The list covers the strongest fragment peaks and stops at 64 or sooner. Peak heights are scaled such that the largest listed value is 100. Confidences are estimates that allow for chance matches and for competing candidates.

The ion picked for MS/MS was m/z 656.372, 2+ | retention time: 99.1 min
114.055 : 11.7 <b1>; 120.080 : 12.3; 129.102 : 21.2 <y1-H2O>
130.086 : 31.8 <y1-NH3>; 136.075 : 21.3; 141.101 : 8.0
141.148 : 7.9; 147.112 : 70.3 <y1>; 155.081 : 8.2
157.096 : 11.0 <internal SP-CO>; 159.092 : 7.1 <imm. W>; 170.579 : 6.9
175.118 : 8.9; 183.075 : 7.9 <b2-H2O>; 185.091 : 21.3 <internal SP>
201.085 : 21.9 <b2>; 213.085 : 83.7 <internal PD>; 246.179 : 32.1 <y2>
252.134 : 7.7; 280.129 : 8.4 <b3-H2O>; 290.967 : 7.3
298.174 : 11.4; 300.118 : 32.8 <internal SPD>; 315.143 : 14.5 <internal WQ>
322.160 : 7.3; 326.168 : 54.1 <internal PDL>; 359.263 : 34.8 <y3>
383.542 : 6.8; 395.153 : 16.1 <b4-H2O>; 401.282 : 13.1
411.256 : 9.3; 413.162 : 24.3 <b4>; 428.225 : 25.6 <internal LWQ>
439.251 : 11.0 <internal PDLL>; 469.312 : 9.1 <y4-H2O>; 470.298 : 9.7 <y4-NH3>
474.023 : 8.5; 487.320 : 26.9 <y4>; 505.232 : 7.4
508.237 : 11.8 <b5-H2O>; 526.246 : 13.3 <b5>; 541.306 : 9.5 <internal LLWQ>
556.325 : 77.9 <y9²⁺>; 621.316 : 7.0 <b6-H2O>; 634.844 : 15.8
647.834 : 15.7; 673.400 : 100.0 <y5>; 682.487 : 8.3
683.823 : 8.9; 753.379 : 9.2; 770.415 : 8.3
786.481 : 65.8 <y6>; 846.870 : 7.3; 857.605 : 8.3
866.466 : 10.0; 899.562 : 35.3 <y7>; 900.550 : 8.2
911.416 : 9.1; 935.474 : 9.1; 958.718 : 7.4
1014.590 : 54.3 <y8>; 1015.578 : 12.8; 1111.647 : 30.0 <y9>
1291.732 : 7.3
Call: (ac)-ASPDLLWQLVK [confident]
Modified residues: acetylation on the N-terminus | Formula: C62H98N14O17 | Bond coverage: 10 of 10 | Neutral mass: 1310.729 Da

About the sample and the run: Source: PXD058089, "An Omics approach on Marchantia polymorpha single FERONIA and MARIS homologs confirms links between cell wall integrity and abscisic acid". The analysed material came from Marchantia polymorpha. The sample: run type: fraction series; material: thallus with rhizoids; pooled conditions: Tak-1, Tak-2, Mpfer-1, Mpmri-1; extract: strong cation exchange fractionation; fraction: SCX fraction 6. Digestion was done with trypsin. Spectra were recorded on Q Exactive Plus using HCD fragmentation.